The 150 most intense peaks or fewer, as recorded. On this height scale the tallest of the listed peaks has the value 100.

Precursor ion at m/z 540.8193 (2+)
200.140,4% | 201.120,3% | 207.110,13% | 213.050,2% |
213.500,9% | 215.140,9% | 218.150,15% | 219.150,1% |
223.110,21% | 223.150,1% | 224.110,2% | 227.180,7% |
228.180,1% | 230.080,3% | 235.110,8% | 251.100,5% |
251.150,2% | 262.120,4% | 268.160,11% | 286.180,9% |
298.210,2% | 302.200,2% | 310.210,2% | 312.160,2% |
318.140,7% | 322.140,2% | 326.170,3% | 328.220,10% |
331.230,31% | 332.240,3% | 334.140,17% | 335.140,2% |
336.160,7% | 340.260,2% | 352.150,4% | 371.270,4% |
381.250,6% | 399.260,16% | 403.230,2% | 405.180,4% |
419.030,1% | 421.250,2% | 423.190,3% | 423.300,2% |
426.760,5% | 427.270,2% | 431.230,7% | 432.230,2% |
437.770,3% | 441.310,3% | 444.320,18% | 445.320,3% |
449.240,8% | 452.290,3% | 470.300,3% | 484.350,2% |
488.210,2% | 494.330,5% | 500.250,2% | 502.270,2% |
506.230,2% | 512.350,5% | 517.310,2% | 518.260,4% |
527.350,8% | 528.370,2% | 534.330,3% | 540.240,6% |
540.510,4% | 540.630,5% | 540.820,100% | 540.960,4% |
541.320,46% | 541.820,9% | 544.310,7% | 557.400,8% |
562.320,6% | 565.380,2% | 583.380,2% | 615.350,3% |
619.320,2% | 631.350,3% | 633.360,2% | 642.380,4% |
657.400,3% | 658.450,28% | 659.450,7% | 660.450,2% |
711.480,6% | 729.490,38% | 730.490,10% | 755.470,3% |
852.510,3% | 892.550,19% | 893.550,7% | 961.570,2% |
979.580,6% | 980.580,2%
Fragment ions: y2-H2O = 200.140; y2-NH3 = 201.120; TI internal = 215.140; y2 = 218.150; YA internal = 235.110; ILA internal = 298.210; SYA internal = 322.140; y3 = 331.230; b3-H2O = 334.140; b3-H2O isotope = 335.140; IIL internal = 340.260; b3 = 352.150; ATII internal = 399.260; b4-H2O = 405.180; b4 = 423.190; y8-H2O++ = 437.770; TIIL internal = 441.310; y4 = 444.320; y4 isotope = 445.320; YATI internal = 449.240; b5-H2O = 506.230; precursor++ = 540.820; precursor++ isotope = 541.320; precursor++ 2nd isotope = 541.820; y5 = 557.400; b6-H2O = 619.320; y6 = 658.450; y6 isotope = 659.450; y6 2nd isotope = 660.450; y7-H2O = 711.480; y7 = 729.490; y7 isotope = 730.490; y8 = 892.550; y8 isotope = 893.550; y9-H2O = 961.570; y9 = 979.580; y9 isotope = 980.580
Possible sequences:
1. TSYATIILAK [0.99]
Modified residues: none
Monoisotopic mass: 1079.6227 Da
Mass error: +1.3 ppm
Bond coverage: 8 of 9
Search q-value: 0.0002
Organism: Rattus norvegicus
Cleavage: one end was not made by the enzyme
Stretches of unproven order: A9-K10

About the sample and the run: Taxonomy: Rattus norvegicus. The sample was digested using trypsin. The instrument used was Q Exactive HF-X.